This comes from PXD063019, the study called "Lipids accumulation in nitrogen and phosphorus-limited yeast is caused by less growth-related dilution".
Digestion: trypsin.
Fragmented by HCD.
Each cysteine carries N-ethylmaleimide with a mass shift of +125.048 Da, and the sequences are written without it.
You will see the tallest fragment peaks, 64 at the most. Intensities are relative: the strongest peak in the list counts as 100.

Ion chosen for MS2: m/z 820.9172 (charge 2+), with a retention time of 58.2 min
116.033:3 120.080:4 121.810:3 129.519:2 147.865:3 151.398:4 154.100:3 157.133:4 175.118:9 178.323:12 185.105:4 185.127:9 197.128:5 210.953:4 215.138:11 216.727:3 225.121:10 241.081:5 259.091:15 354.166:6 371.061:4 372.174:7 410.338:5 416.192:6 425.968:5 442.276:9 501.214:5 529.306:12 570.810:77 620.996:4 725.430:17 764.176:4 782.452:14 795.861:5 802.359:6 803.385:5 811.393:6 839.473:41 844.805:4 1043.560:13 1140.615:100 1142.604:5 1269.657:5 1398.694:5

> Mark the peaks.
| m/z | ion |
|---|---|
| 175.118 | y1 +R |
| 442.276 | y4 +PAV |
| 529.306 | y5 +S |
| 725.430 | y7 +PV |
| 782.452 | y8 +G |
| 839.473 | y9 +G |
| 1043.560 | y11 +GF |
| 1140.615 | y12 +P |
| 570.810 | y12++ |
| 1269.657 | y13 +E |
| 1398.694 | y14 +E |
| 372.174 | b3 +ELE |
| 501.214 | b4 +E |
| 802.359 | b7 +PGF |
| 225.121 | b2-H2O |
| 354.166 | b3-H2O |
| 215.138 | a2 |
| 197.128 | int PV |
| 241.081 | int EE-H2O |
| 259.091 | int EE |
| 416.192 | int PGFGG |
| 120.080 | imm F |

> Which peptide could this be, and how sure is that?
  ELEEPGFGGPVSPAVR (prob. 0.99)

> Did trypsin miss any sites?
The peptide contains none.

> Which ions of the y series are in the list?
y1, y4, y5, y7, y8, y9, y11, y12, y13 and y14.